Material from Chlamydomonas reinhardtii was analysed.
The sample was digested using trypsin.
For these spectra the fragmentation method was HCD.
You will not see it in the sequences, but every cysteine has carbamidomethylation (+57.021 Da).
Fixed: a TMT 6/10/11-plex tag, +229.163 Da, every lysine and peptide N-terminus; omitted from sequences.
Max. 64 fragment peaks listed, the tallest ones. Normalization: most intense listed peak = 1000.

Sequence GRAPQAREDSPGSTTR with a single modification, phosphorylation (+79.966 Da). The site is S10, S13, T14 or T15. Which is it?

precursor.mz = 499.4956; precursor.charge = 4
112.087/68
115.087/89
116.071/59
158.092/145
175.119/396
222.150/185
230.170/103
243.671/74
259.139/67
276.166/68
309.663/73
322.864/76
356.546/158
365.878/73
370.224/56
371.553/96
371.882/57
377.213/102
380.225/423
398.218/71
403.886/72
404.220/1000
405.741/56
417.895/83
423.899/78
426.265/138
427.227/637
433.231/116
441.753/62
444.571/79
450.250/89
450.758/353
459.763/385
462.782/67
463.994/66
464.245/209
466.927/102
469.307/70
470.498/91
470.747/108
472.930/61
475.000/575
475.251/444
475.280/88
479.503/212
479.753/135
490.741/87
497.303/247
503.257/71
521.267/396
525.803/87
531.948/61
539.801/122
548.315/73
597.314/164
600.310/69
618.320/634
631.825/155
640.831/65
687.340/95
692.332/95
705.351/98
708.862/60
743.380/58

Position of the modification: S10. Written out: GRAPQAREDS(ph)PGSTTR. The ions y4 at 464.245, y5 at 521.267 and y6 at 618.320 fit S10 and not S13. The fragment evidence, y4 at 464.245, y5 at 521.267 and y6 at 618.320, agrees with S10 but not with T14. Looking at y4 at 464.245, y5 at 521.267 and y6 at 618.320, the match is with S10, not with T15.

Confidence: 0.99
Explained peaks: 175.119 y1, 276.166 y2, 377.213 y3, 464.245 y4, 521.267 y5, 618.320 y6, 309.663 y6 2+, 222.150 b2 2+, 370.224 b5 2+, 405.741 b6 2+, 322.864 b7 3+, 548.315 b8 2+, 365.878 b8 3+, 404.220 b9 3+, 158.092 y1-NH3, 259.139 y2-NH3, 503.257 y5-H2O, 600.310 y6-H2O, 687.340 y7-H3PO4, 692.332 y13-H3PO4 2+, 426.265 b2-NH3, 497.303 b3-NH3, 475.280 b7-NH3 2+, 539.801 b8-NH3 2+, 597.314 b9-NH3 2+, 475.000 precursor-H3PO4 4+, 112.087 Imm-R-NH3, 230.170 tag ion, 475.251 precursor-H3PO4 4+ M+1